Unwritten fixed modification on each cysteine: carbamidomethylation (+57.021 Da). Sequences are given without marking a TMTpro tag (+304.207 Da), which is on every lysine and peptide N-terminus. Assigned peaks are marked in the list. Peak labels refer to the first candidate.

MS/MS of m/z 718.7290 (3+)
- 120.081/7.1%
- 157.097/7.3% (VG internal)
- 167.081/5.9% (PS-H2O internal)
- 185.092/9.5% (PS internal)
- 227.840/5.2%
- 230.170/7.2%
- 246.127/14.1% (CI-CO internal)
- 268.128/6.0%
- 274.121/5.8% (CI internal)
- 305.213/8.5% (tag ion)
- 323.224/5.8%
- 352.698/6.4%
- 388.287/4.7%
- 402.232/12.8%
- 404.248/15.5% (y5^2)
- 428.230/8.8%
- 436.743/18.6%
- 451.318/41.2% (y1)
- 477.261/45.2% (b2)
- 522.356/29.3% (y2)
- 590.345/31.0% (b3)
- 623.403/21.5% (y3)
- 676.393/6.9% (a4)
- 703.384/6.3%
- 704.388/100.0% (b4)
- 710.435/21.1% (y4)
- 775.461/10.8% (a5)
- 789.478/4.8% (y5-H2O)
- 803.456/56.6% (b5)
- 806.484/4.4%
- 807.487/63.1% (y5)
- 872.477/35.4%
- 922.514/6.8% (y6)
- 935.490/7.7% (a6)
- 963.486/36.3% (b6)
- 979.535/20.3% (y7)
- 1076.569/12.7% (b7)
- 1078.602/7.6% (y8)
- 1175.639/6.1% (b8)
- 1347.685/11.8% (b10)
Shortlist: {"GDINVCIVGDPSTAK": "confident"}
Molecular formula: C80[13C]14H158N20[15N]4O30S | Calculated monoisotopic mass: 2153.1647 Da | Share of listed intensity explained: 83% | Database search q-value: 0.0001 | Protein: DNA replication licensing factor MCM6 (MCM6, Q14566) | Residues: 388-402 | Protein's organism: Homo sapiens | Neutral mass: 2153.165 Da | Order not shown by the fragments: G1-D2

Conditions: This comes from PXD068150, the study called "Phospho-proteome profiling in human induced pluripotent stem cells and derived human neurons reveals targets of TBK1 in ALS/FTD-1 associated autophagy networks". Taxonomy: Homo sapiens. Cleaved with trypsin. Frag. method: HCD.